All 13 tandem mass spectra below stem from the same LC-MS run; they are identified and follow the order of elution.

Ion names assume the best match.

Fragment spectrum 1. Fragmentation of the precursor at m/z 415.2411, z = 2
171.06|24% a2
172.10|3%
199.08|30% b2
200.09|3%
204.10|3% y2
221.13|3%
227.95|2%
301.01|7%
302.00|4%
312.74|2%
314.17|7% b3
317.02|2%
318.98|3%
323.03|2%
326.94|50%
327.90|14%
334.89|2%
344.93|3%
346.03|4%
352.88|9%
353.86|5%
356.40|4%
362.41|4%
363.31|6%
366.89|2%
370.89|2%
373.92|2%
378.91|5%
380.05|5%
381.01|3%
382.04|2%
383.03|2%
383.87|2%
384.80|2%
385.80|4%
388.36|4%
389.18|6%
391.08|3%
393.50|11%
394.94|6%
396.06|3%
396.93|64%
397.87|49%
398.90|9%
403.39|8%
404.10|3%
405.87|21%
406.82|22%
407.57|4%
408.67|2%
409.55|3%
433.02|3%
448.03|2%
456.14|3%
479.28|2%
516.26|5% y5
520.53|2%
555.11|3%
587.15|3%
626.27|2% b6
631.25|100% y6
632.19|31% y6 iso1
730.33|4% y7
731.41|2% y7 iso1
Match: VVDLQAGK
How sure: 0.99

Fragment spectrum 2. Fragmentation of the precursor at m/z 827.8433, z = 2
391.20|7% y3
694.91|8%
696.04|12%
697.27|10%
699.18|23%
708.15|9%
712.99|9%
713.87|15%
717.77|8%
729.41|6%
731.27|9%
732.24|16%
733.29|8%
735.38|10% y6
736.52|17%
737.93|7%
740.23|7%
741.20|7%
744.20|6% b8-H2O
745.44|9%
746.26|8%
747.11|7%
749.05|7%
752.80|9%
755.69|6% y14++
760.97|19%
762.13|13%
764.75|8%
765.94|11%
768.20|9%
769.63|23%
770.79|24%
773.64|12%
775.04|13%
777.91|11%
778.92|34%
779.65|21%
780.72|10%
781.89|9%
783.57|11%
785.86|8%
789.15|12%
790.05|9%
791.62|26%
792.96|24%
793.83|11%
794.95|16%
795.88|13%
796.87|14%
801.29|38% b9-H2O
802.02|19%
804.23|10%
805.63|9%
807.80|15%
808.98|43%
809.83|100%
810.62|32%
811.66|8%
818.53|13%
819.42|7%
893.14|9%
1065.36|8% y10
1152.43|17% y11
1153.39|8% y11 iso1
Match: SGNDESGDGTQESPFK
How sure: 0.99

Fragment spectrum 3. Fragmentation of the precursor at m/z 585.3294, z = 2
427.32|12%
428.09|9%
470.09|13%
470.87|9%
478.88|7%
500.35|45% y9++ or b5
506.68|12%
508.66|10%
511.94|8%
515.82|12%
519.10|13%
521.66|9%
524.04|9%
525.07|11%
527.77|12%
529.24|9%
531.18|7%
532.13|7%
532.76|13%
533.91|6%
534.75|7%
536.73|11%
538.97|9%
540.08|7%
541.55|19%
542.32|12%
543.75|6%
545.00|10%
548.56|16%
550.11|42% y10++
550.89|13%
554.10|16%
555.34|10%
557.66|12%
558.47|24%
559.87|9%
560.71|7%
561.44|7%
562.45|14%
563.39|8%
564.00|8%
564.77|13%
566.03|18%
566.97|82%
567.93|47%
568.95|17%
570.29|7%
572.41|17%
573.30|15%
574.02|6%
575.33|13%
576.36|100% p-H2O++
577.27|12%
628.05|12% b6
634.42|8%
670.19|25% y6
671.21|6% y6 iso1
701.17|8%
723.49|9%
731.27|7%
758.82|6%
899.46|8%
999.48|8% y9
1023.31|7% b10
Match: AVTDLQNPAIK
How sure: 0.95

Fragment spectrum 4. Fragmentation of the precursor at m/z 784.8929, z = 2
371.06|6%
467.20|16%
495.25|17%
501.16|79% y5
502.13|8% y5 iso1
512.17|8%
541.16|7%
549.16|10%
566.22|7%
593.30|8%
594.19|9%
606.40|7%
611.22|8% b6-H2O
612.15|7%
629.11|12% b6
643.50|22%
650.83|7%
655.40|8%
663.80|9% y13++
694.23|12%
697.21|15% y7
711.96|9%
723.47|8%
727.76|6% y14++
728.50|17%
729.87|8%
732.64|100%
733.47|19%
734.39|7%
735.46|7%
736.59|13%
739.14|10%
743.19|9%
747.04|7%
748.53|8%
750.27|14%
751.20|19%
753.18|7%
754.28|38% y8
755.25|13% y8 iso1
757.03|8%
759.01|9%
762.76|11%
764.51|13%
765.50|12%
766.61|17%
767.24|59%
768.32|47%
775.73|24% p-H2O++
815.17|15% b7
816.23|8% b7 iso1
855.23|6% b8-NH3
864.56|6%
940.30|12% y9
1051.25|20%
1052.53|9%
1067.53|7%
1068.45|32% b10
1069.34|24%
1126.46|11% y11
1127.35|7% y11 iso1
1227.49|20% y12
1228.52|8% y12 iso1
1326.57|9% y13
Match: NQVTGEWGPVPGTAR
How sure: 0.99

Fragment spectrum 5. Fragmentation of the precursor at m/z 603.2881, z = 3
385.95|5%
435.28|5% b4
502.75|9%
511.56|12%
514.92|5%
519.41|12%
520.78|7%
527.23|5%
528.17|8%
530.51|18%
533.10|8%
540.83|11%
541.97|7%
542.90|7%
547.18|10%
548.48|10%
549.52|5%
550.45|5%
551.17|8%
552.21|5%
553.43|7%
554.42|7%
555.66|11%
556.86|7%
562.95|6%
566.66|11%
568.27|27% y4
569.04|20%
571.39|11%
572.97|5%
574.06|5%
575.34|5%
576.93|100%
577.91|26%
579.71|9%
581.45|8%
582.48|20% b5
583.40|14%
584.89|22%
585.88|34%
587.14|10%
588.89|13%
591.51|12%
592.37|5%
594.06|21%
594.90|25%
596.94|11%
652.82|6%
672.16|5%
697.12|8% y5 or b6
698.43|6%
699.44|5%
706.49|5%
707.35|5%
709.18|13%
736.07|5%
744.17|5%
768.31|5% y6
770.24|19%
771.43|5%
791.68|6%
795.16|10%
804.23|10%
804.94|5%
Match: TVPHFDLTEAETEYR
How sure: 0.90

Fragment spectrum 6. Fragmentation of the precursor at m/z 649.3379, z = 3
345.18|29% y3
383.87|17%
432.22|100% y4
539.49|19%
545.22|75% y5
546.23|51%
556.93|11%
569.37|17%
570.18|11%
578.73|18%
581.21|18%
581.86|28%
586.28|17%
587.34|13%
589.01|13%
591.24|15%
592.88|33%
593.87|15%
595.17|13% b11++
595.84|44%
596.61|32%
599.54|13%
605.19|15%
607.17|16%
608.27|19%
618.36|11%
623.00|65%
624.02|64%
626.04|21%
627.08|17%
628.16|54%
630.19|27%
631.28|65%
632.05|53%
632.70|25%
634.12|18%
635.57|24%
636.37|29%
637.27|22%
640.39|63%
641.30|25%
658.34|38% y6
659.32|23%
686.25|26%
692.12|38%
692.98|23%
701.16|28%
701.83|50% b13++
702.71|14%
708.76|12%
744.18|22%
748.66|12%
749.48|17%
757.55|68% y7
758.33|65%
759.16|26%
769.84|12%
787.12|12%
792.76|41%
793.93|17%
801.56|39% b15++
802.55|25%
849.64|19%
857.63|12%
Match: GGNKETLDC[+57.0215]DVVLISIGR
How sure: 0.99

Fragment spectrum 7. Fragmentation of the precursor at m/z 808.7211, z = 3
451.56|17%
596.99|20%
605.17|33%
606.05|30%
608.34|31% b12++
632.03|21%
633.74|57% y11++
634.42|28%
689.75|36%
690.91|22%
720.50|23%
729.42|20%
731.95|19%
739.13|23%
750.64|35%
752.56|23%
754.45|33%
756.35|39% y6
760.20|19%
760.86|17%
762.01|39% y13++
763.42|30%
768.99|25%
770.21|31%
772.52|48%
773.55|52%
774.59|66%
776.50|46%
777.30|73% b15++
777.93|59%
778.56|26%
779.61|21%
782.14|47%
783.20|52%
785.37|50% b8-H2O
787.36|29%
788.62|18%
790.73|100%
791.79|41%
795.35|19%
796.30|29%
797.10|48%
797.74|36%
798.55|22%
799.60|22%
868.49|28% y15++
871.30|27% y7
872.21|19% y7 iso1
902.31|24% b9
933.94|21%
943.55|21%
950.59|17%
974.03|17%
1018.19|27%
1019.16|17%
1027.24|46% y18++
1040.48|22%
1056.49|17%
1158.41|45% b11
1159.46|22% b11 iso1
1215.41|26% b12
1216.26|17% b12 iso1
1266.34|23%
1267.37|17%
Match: TVGNPYGNVQQGPQIDTEMFTK
How sure: 0.90

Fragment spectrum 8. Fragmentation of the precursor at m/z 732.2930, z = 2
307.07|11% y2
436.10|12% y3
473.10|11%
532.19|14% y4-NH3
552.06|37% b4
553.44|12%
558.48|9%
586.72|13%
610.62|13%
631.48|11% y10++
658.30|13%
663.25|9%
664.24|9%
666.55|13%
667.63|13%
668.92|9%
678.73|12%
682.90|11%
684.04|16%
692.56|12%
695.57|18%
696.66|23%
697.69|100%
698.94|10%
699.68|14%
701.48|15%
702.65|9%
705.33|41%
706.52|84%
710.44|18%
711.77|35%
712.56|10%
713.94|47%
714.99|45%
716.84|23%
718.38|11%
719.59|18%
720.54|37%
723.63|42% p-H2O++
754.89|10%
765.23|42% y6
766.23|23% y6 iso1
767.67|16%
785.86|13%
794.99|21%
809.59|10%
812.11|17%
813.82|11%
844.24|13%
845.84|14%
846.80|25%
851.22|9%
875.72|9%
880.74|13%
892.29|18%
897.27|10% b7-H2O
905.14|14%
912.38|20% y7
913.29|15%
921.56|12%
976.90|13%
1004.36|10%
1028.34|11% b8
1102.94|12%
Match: [+42.0106]-C[+57.0215]DYAFSEIEC[+57.0215]K
How sure: 0.90

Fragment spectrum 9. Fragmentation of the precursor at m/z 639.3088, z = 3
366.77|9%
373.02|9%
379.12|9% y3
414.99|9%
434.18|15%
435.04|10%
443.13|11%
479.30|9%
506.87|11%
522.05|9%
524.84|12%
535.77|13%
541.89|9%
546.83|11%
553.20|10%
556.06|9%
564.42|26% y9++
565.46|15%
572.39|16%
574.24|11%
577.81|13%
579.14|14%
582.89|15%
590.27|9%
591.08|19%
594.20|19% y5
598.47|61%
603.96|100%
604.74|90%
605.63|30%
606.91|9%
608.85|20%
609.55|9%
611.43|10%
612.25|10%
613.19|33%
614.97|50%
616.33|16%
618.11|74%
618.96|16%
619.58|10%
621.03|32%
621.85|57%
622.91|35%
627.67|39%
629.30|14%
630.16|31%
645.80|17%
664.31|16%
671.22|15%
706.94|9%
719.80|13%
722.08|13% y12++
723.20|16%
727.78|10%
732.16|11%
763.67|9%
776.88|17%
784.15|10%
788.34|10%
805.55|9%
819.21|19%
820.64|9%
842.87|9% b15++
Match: FGVAVSNNFIC[+57.0215]LSQM[+15.9949]GR
How sure: 0.90

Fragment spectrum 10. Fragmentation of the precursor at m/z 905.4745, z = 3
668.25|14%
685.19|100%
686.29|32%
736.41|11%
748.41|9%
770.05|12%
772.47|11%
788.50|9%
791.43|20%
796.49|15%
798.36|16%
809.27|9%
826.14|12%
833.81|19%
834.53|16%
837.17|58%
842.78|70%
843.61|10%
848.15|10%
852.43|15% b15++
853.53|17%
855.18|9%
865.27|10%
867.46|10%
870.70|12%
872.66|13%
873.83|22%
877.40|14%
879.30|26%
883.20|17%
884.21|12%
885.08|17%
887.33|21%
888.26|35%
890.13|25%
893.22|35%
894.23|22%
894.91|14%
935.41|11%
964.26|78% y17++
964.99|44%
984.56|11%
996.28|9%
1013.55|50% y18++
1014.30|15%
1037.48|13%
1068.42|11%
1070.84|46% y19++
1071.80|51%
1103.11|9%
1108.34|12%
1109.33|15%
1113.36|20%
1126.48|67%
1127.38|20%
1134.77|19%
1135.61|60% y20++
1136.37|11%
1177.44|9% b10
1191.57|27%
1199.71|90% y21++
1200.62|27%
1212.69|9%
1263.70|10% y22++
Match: STQEQDVLFENLNNAGIITLNRPK
How sure: 0.90

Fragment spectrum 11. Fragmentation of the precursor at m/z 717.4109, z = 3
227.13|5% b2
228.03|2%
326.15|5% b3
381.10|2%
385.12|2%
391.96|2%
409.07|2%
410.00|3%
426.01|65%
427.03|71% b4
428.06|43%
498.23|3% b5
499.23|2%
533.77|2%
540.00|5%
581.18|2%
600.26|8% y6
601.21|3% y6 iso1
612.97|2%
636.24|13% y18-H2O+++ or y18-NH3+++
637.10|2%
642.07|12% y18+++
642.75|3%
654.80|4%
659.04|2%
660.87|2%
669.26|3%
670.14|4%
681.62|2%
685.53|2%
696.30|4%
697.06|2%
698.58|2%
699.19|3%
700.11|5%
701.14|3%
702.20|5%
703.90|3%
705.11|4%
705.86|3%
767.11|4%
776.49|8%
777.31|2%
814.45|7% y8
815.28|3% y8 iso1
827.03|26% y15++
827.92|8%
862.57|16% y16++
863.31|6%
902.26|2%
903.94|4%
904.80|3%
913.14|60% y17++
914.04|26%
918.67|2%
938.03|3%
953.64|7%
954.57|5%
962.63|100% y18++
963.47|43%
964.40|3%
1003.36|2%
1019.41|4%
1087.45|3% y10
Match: ILVTATDVIHSWTIPSLGVK
How sure: 0.99

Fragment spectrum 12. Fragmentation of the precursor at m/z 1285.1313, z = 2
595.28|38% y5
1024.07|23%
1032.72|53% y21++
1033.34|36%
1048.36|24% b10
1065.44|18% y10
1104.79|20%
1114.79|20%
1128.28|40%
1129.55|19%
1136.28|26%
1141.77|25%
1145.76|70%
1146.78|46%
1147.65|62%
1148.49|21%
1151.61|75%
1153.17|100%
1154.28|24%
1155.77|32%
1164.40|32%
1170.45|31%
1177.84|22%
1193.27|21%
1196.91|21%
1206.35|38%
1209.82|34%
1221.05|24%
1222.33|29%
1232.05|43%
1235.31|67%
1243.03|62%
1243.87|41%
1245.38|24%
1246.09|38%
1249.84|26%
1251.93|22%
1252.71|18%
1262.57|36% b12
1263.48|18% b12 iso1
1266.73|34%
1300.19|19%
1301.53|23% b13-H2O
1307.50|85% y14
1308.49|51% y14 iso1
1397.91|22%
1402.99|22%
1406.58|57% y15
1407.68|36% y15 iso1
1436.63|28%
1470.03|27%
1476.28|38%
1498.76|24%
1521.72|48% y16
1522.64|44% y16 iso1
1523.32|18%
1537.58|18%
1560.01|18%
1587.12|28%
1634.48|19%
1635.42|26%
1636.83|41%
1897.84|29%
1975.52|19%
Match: LYGGDPANFLDVGGGATAQAVTEAFK
How sure: 0.90

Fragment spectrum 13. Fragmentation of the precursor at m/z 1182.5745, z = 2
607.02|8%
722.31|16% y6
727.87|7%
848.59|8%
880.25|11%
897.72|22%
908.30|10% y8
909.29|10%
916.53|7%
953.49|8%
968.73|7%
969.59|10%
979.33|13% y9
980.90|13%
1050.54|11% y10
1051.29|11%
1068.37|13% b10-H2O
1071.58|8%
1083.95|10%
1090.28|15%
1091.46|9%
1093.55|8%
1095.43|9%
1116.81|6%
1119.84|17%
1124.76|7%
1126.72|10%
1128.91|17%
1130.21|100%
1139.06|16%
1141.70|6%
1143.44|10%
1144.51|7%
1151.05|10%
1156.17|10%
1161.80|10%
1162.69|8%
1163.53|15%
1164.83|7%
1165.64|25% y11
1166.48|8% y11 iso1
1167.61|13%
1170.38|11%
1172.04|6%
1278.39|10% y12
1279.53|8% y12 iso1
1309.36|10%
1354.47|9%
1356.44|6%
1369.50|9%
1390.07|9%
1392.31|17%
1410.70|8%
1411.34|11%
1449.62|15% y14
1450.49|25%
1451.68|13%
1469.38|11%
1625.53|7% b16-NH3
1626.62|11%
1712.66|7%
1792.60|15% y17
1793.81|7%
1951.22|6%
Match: NWGDVETLGNLDAAGEFIVSTR
How sure: 0.90

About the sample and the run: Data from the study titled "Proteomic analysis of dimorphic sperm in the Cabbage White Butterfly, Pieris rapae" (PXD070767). The biological source of the sample is Pieris rapae rapae. Sperm from ejaculatory duct separated by panning in PBS with protease inhibitor, pelleted; tryptic peptides on 50 cm PepMap C18, 240 min gradient, Orbitrap Fusion Lumos DDA positive mode, CID MS2; label-free quantification in Proteome Discoverer 2.4. Sample details: health: wild-caught adult male. Digest: trypsin. For these measurements the instrument was Orbitrap Fusion Lumos and fragmentation was done by CID. MS2 resolution: low (0.5 m/z tolerance).